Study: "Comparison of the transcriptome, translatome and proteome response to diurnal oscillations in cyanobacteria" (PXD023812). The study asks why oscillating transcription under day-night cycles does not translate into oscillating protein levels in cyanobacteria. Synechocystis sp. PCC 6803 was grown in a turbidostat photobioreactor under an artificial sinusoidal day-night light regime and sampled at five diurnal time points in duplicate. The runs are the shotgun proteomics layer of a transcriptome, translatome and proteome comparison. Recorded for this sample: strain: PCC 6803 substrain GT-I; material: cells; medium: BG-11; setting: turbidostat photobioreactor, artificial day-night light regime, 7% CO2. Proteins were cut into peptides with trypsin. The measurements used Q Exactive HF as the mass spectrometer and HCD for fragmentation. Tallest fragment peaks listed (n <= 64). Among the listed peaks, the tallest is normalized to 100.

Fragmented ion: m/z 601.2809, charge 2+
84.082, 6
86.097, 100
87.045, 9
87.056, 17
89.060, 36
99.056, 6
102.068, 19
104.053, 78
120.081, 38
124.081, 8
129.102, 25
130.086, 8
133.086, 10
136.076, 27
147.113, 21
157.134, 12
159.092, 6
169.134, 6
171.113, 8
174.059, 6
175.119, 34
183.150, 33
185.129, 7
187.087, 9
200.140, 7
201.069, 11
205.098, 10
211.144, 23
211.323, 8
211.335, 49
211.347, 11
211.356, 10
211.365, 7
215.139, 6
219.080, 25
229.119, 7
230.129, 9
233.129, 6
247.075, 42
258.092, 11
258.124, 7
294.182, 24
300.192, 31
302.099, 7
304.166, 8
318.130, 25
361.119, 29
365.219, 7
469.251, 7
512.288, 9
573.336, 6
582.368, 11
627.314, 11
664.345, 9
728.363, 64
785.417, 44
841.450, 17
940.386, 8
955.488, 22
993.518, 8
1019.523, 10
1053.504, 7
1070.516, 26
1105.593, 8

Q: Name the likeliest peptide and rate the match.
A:
1) MDNLTDFAFK	0.99

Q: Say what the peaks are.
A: imm K-NH3 84.082; imm L/I 86.097; imm N 87.056; imm M 104.053; imm F 120.081; y1-H2O 129.102; y1-NH3 130.086; y1 147.113; internal LT 215.139; a2 219.080; b2 247.075; y2 294.182; b3 361.119; y3 365.219; y4 512.288; y5 627.314; y6 728.363; y7 841.450; y8 955.488; y9 1070.516

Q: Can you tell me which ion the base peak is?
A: What appears at m/z 86.097 is imm L/I, namely the immonium ion of leucine or isoleucine.

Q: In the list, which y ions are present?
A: y1, y2, y3, y4, y5, y6, y7, y8 and y9.

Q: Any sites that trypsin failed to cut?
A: None.

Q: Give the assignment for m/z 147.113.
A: m/z 147.113 is due to y1, that is, the last residue (K), charge 1+.